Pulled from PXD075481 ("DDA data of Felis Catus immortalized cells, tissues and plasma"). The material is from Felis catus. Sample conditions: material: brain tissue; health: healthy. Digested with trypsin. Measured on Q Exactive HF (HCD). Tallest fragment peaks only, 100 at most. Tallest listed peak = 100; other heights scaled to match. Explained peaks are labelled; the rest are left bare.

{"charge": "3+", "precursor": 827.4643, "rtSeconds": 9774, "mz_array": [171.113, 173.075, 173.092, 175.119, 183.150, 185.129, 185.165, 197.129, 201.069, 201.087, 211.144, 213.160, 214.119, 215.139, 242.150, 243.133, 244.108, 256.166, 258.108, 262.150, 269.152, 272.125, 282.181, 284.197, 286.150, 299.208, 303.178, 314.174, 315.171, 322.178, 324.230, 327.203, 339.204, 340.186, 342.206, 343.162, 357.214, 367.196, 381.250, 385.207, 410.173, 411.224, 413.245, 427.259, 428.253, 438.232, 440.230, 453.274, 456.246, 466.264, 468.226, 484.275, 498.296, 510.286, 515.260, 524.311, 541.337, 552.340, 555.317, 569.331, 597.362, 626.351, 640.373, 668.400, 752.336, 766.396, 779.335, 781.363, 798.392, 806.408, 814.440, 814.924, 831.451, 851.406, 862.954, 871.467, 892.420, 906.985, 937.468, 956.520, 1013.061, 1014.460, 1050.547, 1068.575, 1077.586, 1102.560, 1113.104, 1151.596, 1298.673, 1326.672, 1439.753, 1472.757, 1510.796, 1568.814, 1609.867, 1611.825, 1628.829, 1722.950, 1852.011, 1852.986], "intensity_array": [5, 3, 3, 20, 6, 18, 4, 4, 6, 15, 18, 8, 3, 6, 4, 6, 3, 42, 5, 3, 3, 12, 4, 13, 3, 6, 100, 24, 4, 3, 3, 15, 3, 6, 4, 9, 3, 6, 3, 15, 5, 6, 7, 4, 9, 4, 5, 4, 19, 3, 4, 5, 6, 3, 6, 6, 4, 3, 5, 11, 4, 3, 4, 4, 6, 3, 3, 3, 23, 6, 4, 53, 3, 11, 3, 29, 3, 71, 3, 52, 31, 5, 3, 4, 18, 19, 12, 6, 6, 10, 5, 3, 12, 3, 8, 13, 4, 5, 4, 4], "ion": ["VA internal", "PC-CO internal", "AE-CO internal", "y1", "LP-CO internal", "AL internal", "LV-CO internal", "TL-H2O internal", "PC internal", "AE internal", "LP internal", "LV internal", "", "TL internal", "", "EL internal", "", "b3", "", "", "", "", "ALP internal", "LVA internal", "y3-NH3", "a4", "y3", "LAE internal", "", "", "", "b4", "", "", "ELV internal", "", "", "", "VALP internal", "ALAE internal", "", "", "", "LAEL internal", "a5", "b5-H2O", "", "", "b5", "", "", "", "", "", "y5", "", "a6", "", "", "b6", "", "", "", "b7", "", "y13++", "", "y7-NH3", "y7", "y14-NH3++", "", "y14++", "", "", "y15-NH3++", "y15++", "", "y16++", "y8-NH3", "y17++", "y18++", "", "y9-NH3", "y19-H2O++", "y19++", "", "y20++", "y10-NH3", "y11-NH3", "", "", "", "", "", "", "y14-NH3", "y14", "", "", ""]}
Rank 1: AALAELVALPCLFTLRPWPDAGR - 99%
PTMs: none | Molecular formula: C115H182N30O29S | Precursor error: +12.1 ppm | Backbone bonds with an ion: 12 of 22 | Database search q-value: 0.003 | From protein: Neurocan (NCAN, A0ABI8A9A3) | Location: 65-87